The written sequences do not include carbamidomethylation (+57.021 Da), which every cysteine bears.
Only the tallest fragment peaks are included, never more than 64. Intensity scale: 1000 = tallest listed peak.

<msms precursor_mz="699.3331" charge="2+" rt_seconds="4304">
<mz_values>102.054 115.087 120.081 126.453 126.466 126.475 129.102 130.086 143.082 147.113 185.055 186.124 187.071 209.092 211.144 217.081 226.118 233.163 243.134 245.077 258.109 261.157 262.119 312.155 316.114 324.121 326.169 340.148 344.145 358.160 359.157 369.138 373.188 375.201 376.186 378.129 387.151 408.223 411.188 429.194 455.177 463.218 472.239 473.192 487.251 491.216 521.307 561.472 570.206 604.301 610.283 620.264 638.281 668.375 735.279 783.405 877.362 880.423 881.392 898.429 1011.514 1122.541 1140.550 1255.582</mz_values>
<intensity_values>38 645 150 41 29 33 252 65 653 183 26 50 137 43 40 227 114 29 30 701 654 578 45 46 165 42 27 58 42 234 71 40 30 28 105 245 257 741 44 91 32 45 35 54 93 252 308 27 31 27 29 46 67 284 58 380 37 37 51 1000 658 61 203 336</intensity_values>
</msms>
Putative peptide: AADELDDFLFNK
ID confidence: firm, 99%
Mods: none | Formula: C63H92N14O22 | Calculated mass: 1396.6511 Da | Mass error: +0.4 ppm | Matched intensity: 89% | Backbone bonds with an ion: 10 of 11 | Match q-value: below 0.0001 | Protein: RNA helicase (SMACR_05246, A0A8S8ZUH8) | Organism: Sordaria macrospora | Order not shown by the fragments: none
Peak labels:
imm. E 102.054
a2 115.087
imm. F 120.081
y1-18 129.102
y1-17 130.086
b2 143.082
y1 147.113
int(AD) 187.071
int(DE-28) 217.081
int(EL) 243.134
int(DE) 245.077
b3 258.109
y2 261.157
int(FN) 262.119
int(ADE) 316.114
int(DEL-18) 340.148
int(LDD) 344.145
int(DEL) 358.160
a4 359.157
b4-18 369.138
int(LFN) 375.201
int(DFL) 376.186
int(DDF) 378.129
b4 387.151
y3 408.223
int(LDDF) 491.216
y4 521.307
y5 668.375
y6 783.405
b8 877.362
y7-18 880.423
y7 898.429
y8 1011.514
y9-18 1122.541
y9 1140.550
y10 1255.582

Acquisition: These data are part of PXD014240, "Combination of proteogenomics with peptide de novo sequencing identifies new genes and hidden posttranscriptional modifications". Species sampled: Sordaria macrospora. Sample conditions: strain: R19027 (wild type); genotype: wild type; genome: PRJNA391581; material: mycelium; time: 7 days; medium: BMM liquid medium; method: trypsin digestion, pH 8. Proteolysis was carried out with trypsin.